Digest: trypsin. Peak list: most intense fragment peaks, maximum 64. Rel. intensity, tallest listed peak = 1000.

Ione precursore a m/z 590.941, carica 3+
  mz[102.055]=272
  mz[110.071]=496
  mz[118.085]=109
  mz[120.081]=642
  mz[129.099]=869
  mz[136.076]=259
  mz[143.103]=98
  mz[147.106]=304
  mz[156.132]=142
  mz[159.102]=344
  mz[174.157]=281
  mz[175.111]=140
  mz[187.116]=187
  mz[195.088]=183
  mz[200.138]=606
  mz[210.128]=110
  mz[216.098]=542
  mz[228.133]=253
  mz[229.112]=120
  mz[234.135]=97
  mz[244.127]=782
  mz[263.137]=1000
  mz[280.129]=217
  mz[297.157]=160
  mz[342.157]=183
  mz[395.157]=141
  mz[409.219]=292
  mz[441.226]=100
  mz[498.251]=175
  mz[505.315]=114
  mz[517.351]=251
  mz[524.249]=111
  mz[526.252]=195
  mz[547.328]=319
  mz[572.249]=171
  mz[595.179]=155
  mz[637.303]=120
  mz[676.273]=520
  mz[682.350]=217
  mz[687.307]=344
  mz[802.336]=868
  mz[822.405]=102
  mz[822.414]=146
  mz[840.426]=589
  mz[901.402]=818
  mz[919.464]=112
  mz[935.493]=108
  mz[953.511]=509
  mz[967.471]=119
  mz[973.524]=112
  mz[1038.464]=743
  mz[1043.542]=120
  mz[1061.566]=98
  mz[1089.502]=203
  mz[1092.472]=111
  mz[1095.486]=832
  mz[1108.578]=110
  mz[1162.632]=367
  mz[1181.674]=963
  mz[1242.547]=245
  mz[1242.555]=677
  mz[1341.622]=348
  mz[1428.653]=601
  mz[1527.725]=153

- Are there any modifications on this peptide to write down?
  No, nothing to report.

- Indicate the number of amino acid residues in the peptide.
  A total of 15 residues.

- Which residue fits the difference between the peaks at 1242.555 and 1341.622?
  Difference 99.067, in line with valine (V) (residue mass 99.068).

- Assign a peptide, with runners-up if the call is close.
  ENVSVFGHVDYDSFR [0.99]

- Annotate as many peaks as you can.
  102.055 = a1; 110.071 = immonium H; 120.081 = immonium F; 136.076 = immonium Y; 216.098 = a2; 342.157 = int. FGH; 409.219 = y3; 441.226 = int. VFGH; 524.249 = y4; 687.307 = y5; 802.336 = y6; 901.402 = y7; 1038.464 = y8; 1095.486 = y9; 1242.555 = y10; 1341.622 = y11; 1428.653 = y12; 1527.725 = y13